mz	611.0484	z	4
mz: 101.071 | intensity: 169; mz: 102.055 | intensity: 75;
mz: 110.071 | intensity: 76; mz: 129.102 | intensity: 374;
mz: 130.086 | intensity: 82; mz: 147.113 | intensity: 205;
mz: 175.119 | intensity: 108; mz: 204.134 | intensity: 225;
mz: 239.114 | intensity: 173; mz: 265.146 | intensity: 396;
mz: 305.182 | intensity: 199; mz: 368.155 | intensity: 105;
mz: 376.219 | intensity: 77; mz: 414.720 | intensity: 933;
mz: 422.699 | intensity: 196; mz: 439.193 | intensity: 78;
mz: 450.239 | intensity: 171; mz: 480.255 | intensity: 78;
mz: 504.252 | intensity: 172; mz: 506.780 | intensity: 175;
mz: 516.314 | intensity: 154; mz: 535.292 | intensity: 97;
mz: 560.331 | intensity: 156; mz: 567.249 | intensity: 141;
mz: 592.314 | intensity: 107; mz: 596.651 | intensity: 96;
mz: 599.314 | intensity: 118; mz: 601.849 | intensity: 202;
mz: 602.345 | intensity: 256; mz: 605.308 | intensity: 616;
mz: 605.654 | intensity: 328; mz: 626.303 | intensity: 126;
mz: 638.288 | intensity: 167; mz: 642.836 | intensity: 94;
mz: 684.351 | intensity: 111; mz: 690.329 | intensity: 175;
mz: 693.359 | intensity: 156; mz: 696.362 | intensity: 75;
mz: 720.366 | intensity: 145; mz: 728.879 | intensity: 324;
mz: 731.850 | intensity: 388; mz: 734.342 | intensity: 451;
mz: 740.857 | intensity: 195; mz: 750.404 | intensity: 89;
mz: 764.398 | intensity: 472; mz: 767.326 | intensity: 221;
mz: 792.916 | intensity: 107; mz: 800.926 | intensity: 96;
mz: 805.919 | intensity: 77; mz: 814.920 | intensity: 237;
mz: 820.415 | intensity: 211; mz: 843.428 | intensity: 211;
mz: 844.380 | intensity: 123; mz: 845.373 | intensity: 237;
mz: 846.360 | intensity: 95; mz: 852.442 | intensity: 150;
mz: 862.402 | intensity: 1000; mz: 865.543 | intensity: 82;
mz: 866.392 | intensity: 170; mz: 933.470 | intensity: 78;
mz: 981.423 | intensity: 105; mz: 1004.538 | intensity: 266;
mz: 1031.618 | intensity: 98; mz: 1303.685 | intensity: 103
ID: THEAQAEVDKAAQTVQETNNTR
Confidence: 99%
Elemental formula: C98H161N33O40 | Monoisotopic mass: 2440.1579 Da | Intensity explained: 36% | Organism: Akkermansia muciniphila | Precursor neutral mass: 2440.164 Da | Residues whose order the peaks leave open: T1-H2, K10-A12, E17-T18, N19-T21
Peaks accounted for: imm. Q at 101.071, imm. E at 102.055, imm. H at 110.071, y1 at 175.119, b2 at 239.114, b3 at 368.155, y7-H2O++ at 422.699, b4 at 439.193, y4 at 504.252, b5 at 567.249, b12++ at 626.303, b6 at 638.288, b13++ at 690.329, b14-H2O++ at 731.850, y6 at 734.342, b14++ at 740.857, b7 at 767.326, y7-H2O at 844.380, y7-NH3 at 845.373, y7 at 862.402, b8 at 866.392, b9 at 981.423
Looks chimeric with: RRTDALDALGNTTAATGK (3+), giving y1 at 147.113, y2 at 204.134, y3 at 305.182, y4 at 376.219, y9 at 820.415, y11 at 1004.538, y14 at 1303.685

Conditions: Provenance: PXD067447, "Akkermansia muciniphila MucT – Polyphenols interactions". Source species: Akkermansia muciniphila ATCC BAA-835. The digest was prepared with trypsin. These are HCD spectra acquired on Orbitrap Exploris 480.